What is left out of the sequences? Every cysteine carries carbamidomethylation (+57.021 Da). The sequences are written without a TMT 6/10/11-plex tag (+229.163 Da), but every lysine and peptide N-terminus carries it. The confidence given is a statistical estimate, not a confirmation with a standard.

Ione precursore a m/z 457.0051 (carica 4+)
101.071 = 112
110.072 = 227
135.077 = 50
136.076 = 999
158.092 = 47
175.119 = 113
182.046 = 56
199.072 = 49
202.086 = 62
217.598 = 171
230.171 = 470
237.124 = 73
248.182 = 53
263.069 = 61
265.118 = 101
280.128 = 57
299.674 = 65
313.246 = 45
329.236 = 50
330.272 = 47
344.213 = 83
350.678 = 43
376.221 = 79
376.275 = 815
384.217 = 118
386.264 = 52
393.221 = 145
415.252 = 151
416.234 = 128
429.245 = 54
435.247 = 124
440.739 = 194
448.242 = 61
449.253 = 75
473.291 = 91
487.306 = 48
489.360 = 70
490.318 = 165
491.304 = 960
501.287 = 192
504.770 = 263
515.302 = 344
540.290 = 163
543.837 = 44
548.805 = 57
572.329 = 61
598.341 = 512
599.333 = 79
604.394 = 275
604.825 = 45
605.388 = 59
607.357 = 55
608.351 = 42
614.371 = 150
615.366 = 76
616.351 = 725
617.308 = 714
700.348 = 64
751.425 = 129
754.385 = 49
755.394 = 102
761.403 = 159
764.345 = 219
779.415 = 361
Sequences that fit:
* GVDLHEQAQQNK (confidence 0.99)
Mods: only the fixed ones; Elemental formula: C72[13C]8H131N21[15N]2O25; Calculated mass: 1823.9896 Da; Bond coverage: 9 of 11; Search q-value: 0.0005; Protein: small monomeric GTPase (Rab5b, F7F3T1); Protein positions: 198-209; Protein's organism: Rattus norvegicus; Measured neutral mass: 1823.991 Da
Peaks accounted for: immonium Q (101.071); immonium H (110.072); intact tag (230.171); b_5++ (376.221); y_1+ (376.275); b_2+ (386.264); b_6++ (440.739); a_3+ (473.291); y_2+ (490.318); b_3+ (501.287); b_7++ (504.770); b_8++ (540.290); b_4+ (614.371); b_5+ (751.425); y_11-NH3++ (761.403)

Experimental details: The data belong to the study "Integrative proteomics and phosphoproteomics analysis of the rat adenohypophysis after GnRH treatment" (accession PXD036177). Origin (species): Rattus norvegicus. Sample details: material: adenohypophysis; multiplexed conditions: negative control and GnRH (gonadorelin) treated. Digestion enzyme: trypsin. Recorded with HCD fragmentation (instrument: Q Exactive HF).